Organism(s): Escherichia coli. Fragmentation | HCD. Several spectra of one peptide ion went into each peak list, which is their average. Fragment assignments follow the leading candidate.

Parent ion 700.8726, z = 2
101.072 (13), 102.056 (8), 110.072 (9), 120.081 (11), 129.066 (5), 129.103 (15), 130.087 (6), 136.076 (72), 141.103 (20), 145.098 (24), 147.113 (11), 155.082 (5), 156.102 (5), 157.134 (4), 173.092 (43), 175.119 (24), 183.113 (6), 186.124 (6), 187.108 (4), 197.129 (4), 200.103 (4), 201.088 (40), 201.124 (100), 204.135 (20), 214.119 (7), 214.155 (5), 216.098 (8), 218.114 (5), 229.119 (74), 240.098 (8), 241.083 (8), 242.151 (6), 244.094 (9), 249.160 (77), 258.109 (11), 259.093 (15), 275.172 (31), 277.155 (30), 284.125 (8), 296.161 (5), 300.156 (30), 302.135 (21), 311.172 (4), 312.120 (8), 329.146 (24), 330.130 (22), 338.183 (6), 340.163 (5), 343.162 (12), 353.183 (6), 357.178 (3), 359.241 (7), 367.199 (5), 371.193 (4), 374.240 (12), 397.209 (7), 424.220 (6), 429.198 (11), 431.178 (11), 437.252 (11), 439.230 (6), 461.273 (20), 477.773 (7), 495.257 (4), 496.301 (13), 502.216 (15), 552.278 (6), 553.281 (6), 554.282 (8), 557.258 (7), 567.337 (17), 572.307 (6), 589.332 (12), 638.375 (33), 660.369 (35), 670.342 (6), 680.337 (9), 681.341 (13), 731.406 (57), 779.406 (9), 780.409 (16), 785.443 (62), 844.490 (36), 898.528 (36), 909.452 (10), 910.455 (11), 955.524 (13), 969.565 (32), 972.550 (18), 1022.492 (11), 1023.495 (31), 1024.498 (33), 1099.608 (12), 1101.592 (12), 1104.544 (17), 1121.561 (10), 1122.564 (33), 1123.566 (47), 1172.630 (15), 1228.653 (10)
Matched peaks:
147.11,y1
204.14,y2
275.17,y3
374.24,y4
461.27,y5
589.33,y6
660.37,y7
731.41,y8
844.49,y9
972.55,y10
1101.59,y11
1172.63,y12
229.12,b2
300.16,b3
429.20,b4
557.26,b5
670.34,b6
129.10,y1-H2O
130.09,y1-NH3
186.12,y2-H2O
187.11,y2-NH3
572.31,y6-NH3
955.52,y10-NH3
477.77,y10-H2O++
201.12,a2
329.15,internal AEQ
353.18,internal EQL-H2O
371.19,internal EQL
101.07,imm Q
102.06,imm E
Leading candidate: DIAEQLAAQSVAGK - 0.99
Modifications: none
Calculated monoisotopic mass: 1399.7307 Da
Matched intensity: 36%
Backbone bonds with an ion: 12 of 13
Residues whose order the peaks leave open: D1-I2